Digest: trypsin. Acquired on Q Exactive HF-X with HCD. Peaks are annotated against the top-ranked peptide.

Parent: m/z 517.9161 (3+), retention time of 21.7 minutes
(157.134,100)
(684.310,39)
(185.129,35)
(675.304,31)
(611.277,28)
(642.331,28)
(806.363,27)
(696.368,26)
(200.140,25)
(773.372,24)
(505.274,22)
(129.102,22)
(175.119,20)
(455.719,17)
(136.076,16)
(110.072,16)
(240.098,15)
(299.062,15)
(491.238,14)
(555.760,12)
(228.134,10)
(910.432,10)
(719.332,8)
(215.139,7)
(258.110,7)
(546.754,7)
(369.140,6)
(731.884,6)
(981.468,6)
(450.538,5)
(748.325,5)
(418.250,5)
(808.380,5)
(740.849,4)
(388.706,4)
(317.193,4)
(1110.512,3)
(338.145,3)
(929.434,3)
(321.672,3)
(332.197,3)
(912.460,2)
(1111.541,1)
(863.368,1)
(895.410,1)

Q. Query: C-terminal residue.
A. Arginine, R.

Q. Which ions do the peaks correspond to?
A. H immonium at 110.072 | a2 at 157.134 | y1 at 175.119 | b2 at 185.129 | int. EQ-H2O at 240.098 | int. EQ at 258.110 | y3 at 317.193 | y6²⁺ at 321.672 | int. EAH at 338.145 | y8²⁺ at 455.719 | y9²⁺ at 491.238 | y5 at 505.274 | y10-H2O²⁺ at 546.754 | y10²⁺ at 555.760 | y11-NH3²⁺ at 611.277 | y6 at 642.331 | y12-H2O²⁺ at 675.304 | y12²⁺ at 684.310 | y13²⁺ at 740.849 | y7 at 773.372 | y8 at 910.432 | y9 at 981.468 | y10 at 1110.512

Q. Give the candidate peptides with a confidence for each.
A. {"ALEQEAHMHSTAAR": 0.99}

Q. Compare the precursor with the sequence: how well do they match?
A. Against the calculated m/z of 517.9159, the error is +0.3 ppm.

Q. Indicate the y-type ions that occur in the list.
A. y1, y3, y5, y6, y7, y8, y9, y10, y12 and y13.